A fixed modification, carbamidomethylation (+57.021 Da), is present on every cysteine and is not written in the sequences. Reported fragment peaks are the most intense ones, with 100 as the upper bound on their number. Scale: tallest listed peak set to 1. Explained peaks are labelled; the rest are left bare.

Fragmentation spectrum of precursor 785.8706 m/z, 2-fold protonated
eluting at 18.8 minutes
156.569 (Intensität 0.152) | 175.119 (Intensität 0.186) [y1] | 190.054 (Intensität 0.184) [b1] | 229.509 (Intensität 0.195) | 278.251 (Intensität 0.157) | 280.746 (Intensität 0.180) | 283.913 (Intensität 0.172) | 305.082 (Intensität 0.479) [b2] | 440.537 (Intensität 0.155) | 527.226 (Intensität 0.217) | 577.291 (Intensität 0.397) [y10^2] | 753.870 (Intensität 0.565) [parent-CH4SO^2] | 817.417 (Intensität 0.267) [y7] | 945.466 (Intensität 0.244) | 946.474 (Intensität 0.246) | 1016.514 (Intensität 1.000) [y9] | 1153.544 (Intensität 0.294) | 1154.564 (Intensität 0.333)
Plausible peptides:
1. (ac)-M(ox)DIHAQENQTGIR: 99%
Mods: acetylation on the N-terminus and oxidation on M1; Calculated monoisotopic mass: 1569.7206 Da; Neutral mass: 1569.727 Da

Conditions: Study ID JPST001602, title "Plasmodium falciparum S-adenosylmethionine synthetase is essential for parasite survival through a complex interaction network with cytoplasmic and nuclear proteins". Sample conditions: organism: Plasmodium falciparum; strain: NF54; extract: streptavidin pull-down of biotinylated proteins; method: nanoLC-MS/MS Orbitrap Exploris 480 DDA positive mode. Cleavage enzyme: trypsin. Precursor fragmentation: HCD.